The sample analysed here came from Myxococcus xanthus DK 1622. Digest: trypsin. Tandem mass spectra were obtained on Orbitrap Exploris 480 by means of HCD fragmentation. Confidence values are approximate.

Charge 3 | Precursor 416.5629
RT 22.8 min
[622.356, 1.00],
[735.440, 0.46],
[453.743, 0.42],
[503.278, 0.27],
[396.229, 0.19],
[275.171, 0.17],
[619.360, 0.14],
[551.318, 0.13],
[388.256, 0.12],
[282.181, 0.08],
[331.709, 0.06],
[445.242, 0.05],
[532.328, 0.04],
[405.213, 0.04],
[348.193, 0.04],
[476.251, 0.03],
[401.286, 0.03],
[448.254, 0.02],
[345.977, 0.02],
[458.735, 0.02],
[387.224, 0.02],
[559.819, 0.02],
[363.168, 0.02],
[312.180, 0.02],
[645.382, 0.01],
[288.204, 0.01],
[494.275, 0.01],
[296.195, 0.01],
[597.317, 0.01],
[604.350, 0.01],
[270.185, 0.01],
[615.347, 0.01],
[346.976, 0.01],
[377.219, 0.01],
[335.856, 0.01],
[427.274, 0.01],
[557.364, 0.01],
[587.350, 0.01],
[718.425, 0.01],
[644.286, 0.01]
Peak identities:
y5^2 331.709
y6^2 +E 396.229
y7^2 +D 453.743
y8^2 +V 503.278
y8^3 335.856
y9^2 +L 559.819
y3-NH3 427.274
y5-NH3 645.382
y6-H2O^2 387.224
y8-H2O^2 494.275
Candidate sequences:
* ELVDEAFLRR (high)
Mods: none | Formula: C55H90N16O17 | Mass error: -0.1 ppm | Backbone bonds with an ion: 5 of 9 | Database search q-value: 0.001 | Source protein: ATPase AAA-type core domain-containing protein (MXAN_2986, Q1D828) | Location: 346-355 | Organism: Myxococcus xanthus